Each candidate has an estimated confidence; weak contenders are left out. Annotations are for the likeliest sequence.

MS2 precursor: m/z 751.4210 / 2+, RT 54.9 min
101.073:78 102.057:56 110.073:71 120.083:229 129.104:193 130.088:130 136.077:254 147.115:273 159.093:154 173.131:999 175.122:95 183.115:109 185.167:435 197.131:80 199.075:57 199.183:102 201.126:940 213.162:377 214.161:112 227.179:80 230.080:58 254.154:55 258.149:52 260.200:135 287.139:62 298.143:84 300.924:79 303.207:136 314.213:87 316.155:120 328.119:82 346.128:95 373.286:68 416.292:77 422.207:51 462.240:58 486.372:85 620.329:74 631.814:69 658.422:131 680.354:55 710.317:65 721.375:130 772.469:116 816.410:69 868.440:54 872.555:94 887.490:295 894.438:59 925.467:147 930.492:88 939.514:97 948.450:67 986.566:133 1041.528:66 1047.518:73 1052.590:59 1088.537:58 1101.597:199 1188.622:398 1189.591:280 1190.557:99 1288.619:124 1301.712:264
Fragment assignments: 147.12 y1 +K; 260.20 y2 +L; 373.29 y3 +L; 486.37 y4 +L; 658.42 y6 +GD; 772.47 y7 +N; 887.49 y8 +D; 986.57 y9 +V; 1101.60 y10 +D; 1188.62 y11 +S; 1301.71 y12 +L; 201.13 b2 +TV; 314.21 b3 +L; 129.10 y1-H2O; 130.09 y1-NH3; 183.12 b2-H2O; 173.13 a2; 185.17 VL-CO internal; 199.18 LL-CO internal; 213.16 VL internal; 227.18 LL internal; 230.08 DN internal; 298.14 LSD-H2O internal; 316.16 LSD internal
Match: TVLSDVDNGDLLLK [confident, 99%]
PTMs: none
Calculated mass: 1500.8035 Da
Matched intensity: 61%
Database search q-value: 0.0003
Protein: DNA polymerase III subunit alpha (KII88_07805, A0AB35G178)
Taxon: Leuconostoc gelidum
Precursor neutral mass: 1500.827 Da
Order not shown by the fragments: T1-V2, G9-D10

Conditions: Experimental condition: material: bacterial cells; medium: meat simulation medium; time: exponential growth phase. Proteins were cut into peptides with trypsin. Setup: Q Exactive HF-X, HCD.